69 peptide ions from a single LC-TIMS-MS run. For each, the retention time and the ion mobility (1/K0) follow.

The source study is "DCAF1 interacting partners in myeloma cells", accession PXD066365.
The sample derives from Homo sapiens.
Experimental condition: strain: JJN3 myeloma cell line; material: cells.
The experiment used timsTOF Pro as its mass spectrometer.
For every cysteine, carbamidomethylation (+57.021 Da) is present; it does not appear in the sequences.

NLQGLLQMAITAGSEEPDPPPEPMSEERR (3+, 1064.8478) RT 104.8 min; 1/K0 = 1.063
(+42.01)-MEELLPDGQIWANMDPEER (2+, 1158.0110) RT 113.9 min; 1/K0 = 1.245
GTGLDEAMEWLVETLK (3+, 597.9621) RT 118.1 min; 1/K0 = 0.828
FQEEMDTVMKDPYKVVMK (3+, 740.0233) RT 81.0 min; 1/K0 = 0.949
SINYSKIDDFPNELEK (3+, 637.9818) RT 79.0 min; 1/K0 = 0.823
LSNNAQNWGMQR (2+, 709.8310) RT 48.8 min; 1/K0 = 0.955
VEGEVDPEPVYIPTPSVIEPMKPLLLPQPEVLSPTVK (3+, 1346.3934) RT 109.8 min; 1/K0 = 1.212
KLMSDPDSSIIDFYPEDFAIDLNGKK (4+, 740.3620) RT 102.1 min; 1/K0 = 0.954
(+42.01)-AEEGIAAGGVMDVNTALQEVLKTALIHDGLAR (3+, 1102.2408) RT 118.4 min; 1/K0 = 1.324
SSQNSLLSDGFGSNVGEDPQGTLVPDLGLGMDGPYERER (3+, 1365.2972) RT 104.3 min; 1/K0 = 1.156
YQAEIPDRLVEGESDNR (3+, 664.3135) RT 64.5 min; 1/K0 = 0.824
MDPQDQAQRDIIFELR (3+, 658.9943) RT 86.1 min; 1/K0 = 0.833
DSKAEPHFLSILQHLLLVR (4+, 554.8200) RT 108.9 min; 1/K0 = 0.871
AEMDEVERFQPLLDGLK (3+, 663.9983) RT 96.1 min; 1/K0 = 0.845
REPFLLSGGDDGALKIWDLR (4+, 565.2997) RT 98.3 min; 1/K0 = 0.839
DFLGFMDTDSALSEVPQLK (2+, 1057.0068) RT 110.3 min; 1/K0 = 1.203
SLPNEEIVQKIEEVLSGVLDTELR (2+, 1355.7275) RT 118.8 min; 1/K0 = 1.401
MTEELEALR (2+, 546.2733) RT 59.5 min; 1/K0 = 0.850
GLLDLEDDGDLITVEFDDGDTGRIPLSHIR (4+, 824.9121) RT 107.2 min; 1/K0 = 1.000
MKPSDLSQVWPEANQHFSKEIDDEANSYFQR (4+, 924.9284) RT 96.0 min; 1/K0 = 0.954
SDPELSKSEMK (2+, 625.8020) RT 32.2 min; 1/K0 = 0.910
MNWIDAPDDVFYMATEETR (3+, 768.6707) RT 110.0 min; 1/K0 = 0.984
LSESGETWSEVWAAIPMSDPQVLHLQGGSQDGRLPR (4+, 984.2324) RT 105.0 min; 1/K0 = 1.145
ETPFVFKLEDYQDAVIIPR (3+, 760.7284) RT 103.0 min; 1/K0 = 0.922
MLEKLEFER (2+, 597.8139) RT 59.4 min; 1/K0 = 0.926
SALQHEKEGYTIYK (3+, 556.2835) RT 39.9 min; 1/K0 = 0.795
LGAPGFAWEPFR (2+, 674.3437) RT 96.8 min; 1/K0 = 0.946
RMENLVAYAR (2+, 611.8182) RT 49.8 min; 1/K0 = 0.929
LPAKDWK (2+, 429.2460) RT 17.4 min; 1/K0 = 0.745
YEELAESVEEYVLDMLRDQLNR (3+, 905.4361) RT 118.7 min; 1/K0 = 1.091
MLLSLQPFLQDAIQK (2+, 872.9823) RT 107.8 min; 1/K0 = 1.108
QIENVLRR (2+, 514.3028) RT 38.2 min; 1/K0 = 0.828
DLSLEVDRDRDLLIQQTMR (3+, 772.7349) RT 91.4 min; 1/K0 = 0.937
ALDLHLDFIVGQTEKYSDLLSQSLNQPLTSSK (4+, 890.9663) RT 112.1 min; 1/K0 = 1.087
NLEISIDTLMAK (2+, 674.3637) RT 95.3 min; 1/K0 = 0.955
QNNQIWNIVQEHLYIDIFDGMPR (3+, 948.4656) RT 113.2 min; 1/K0 = 1.022
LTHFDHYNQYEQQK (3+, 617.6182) RT 41.5 min; 1/K0 = 0.836
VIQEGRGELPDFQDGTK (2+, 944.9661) RT 60.6 min; 1/K0 = 1.128
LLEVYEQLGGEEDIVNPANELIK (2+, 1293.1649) RT 105.0 min; 1/K0 = 1.342
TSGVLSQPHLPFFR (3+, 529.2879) RT 87.7 min; 1/K0 = 0.833
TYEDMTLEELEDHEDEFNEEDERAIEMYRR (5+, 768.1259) RT 96.7 min; 1/K0 = 0.958
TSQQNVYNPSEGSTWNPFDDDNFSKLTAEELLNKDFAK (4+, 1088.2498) RT 105.3 min; 1/K0 = 1.213
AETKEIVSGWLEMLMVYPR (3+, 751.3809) RT 112.2 min; 1/K0 = 0.951
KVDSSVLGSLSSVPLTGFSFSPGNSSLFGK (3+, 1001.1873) RT 109.1 min; 1/K0 = 1.041
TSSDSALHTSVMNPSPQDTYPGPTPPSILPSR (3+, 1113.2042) RT 87.6 min; 1/K0 = 1.049
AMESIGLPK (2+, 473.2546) RT 57.9 min; 1/K0 = 0.802
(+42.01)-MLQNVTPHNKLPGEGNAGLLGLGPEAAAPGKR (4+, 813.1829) RT 90.0 min; 1/K0 = 1.043
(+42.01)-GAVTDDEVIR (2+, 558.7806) RT 64.2 min; 1/K0 = 0.868
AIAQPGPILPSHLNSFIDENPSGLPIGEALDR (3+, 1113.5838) RT 104.8 min; 1/K0 = 1.128
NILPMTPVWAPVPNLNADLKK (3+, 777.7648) RT 101.5 min; 1/K0 = 0.910
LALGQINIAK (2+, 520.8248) RT 71.9 min; 1/K0 = 0.840
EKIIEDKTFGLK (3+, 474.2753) RT 51.5 min; 1/K0 = 0.757
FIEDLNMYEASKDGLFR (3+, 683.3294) RT 93.4 min; 1/K0 = 0.918
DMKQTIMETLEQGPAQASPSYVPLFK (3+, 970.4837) RT 108.2 min; 1/K0 = 0.978
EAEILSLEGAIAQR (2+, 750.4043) RT 90.8 min; 1/K0 = 0.996
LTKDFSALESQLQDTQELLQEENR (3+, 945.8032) RT 99.4 min; 1/K0 = 0.999
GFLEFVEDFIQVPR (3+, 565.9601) RT 118.0 min; 1/K0 = 0.824
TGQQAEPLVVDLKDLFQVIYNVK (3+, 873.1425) RT 118.2 min; 1/K0 = 1.011
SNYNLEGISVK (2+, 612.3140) RT 63.3 min; 1/K0 = 0.916
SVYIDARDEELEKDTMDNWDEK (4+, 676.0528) RT 80.4 min; 1/K0 = 0.869
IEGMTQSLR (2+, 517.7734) RT 46.0 min; 1/K0 = 0.824
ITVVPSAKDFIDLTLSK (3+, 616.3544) RT 99.4 min; 1/K0 = 0.823
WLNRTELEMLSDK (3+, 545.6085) RT 77.2 min; 1/K0 = 0.784
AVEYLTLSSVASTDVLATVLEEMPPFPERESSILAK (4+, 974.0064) RT 118.2 min; 1/K0 = 1.116
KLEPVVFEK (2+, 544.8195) RT 49.8 min; 1/K0 = 0.867
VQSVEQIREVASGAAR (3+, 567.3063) RT 58.2 min; 1/K0 = 0.834
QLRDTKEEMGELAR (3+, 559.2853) RT 42.9 min; 1/K0 = 0.834
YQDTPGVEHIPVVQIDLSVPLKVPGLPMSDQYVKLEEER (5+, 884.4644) RT 107.0 min; 1/K0 = 1.089
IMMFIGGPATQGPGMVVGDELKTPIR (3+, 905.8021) RT 100.4 min; 1/K0 = 1.092